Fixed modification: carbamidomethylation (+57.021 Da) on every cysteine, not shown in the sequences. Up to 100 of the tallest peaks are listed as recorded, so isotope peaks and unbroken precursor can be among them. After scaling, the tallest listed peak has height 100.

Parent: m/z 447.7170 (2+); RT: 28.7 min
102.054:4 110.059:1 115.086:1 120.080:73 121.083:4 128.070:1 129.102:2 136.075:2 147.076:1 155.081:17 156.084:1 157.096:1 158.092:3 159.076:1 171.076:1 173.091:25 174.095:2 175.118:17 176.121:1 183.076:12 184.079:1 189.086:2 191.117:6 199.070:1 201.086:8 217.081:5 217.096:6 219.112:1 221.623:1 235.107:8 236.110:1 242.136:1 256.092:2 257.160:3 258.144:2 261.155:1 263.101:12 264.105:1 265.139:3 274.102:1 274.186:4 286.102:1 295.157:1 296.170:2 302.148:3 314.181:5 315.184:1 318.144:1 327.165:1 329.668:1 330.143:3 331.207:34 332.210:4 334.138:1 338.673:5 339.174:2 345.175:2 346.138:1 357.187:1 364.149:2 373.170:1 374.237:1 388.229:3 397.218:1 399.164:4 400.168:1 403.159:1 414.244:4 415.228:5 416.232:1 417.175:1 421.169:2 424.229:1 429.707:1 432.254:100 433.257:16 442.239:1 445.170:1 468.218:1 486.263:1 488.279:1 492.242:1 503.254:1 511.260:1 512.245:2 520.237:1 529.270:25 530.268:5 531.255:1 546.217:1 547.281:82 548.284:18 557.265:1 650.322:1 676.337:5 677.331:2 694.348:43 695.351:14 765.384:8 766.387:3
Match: EAFDTGVR
How sure: near certain
Modified residues: none | Calculated monoisotopic mass: 893.4243 Da | Explained intensity: 90% | Measured neutral mass: 893.419 Da | Stretches of unproven order: none
Marked peaks:
102.054	a1
120.080	Imm-F
121.083	Imm-F M+1
129.102	internal GV-28
157.096	internal GV
158.092	y1-17
159.076	internal TG
173.091	a2
174.095	a2 M+1
175.118	y1
176.121	y1 M+1
183.076	b2-18
184.079	b2-18 M+1
189.086	internal DT-28
191.117	internal AF-28
199.070	internal DT-18
201.086	b2
217.081	internal DT
219.112	internal AF
235.107	internal FD-28
236.110	internal FD-28 M+1
256.092	internal DTG-18
257.160	y2-17
258.144	internal TGV
263.101	internal FD
264.105	internal FD M+1
265.139	y5-18(2+)
274.102	internal DTG
274.186	y2
314.181	y3-17
315.184	y3-17 M+1
330.143	b3-18
331.207	y3
332.210	y3 M+1
334.138	internal AFD
338.673	y6-18(2+)
339.174	y6-18(2+) M+1
346.138	internal FDT-18
364.149	internal FDT
373.170	internal DTGV
414.244	y4-18
415.228	y4-17
416.232	y4-17 M+1
421.169	internal FDTG
432.254	y4
433.257	y4 M+1
445.170	b4-18
529.270	y5-18
530.268	y5-18 M+1
546.217	b5-18
547.281	y5
548.284	y5 M+1
676.337	y6-18
694.348	y6
695.351	y6 M+1
765.384	y7
766.387	y7 M+1

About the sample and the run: The protein sample was treated with trypsin for digestion. The peptide ions were fragmented by HCD; the mass spectrometer was Orbitrap Fusion Lumos.